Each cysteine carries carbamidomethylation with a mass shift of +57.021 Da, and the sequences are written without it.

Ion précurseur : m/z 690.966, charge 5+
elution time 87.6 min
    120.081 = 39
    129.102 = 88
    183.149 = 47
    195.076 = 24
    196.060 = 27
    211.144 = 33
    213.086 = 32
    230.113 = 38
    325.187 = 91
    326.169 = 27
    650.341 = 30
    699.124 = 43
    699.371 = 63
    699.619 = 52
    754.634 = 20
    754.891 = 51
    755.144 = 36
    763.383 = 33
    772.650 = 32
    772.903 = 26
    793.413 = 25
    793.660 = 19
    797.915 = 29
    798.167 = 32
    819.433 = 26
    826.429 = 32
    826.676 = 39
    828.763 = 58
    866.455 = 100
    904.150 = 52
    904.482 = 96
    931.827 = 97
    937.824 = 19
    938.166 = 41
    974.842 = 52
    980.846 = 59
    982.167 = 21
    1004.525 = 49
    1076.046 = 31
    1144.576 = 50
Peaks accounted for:
Imm-F: 120.081
internal PL-CO: 183.149
internal PL: 211.144
y2-NH3: 213.086
y2: 230.113
y3-H2O: 325.187
y3-NH3: 326.169
b18³⁺: 763.383
y15-H2O²⁺: 819.433
b20³⁺: 828.763
b21³⁺: 866.455
b22³⁺: 904.150
y17-H2O²⁺: 904.482
b23³⁺: 937.824
b23³⁺ M+1: 938.166
b24³⁺: 980.846
b25³⁺: 1004.525
b17²⁺: 1076.046
b18²⁺: 1144.576
Interpretation: KIWHHTFYNELRVAPEEHPVLLTEAPLNP
Match confidence: 90%
Mods: none
Molecular formula: C161H240N42O43
Theoretical neutral mass: 3449.7884 Da
Bonds covered: 9 of 28
Measured neutral mass: 3449.794 Da
Order not shown by the fragments: K1-E17, P19-V20, P26-L27, N28-P29

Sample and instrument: Source species: Homo sapiens. Conditions of this sample: material: frontal cortex; clinical group: Alzheimer's disease. Digestion enzyme: Lys-N. Measured on Orbitrap Eclipse (HCD).